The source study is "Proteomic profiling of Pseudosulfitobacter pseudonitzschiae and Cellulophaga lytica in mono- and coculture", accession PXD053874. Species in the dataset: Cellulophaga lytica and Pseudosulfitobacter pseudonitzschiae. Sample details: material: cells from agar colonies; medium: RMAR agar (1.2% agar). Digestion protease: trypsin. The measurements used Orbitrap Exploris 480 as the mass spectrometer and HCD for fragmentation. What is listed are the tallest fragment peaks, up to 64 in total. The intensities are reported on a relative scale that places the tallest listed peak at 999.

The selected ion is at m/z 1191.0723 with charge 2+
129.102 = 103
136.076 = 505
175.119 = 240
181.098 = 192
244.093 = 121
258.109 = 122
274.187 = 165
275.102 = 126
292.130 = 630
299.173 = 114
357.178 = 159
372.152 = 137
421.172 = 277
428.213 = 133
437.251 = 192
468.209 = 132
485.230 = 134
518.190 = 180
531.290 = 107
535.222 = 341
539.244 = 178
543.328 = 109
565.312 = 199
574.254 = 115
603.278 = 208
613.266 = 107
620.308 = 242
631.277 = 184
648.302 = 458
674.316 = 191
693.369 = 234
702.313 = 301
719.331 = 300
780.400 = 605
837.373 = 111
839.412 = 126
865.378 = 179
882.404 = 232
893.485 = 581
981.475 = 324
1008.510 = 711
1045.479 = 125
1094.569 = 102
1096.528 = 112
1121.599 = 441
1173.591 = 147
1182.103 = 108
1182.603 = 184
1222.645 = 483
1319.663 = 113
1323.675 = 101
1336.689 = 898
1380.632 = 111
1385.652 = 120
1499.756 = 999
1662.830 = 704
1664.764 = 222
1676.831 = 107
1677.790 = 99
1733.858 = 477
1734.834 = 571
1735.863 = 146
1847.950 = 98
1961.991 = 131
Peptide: YQENLAYYNTLDLSQQYVR
ID confidence: secure
Mods: none; Formula: C107H157N27O35; Monoisotopic mass: 2380.1335 Da; Mass error: -1.5 ppm; Intensity explained: 73%; Protein match: DUF2723 domain-containing protein (Celly_1849, F0RCH5); Location: 1015-1033; Taxon: Cellulophaga lytica; Observed mass: 2380.130 Da
Explained peaks:
ion	m/z
y1	175.119
y2	274.187
y3	437.251
y4	565.312
y5	693.369
y6	780.400
y7	893.485
y8	1008.510
y9	1121.599
y10	1222.645
y11	1336.689
y12	1499.756
y13	1662.830
y14	1733.858
b2	292.130
b3	421.172
b4	535.222
b5	648.302
b6	719.331
b7	882.404
b8	1045.479
y11-NH3	1319.663
b2-NH3	275.102
b4-NH3	518.190
b5-NH3	631.277
b6-NH3	702.313
b7-NH3	865.378
a5	620.308
internal EN	244.093
internal QE	258.109
internal NLA	299.173
internal ENL	357.178
internal QEN	372.152
internal ENLA	428.213
Imm-Y	136.076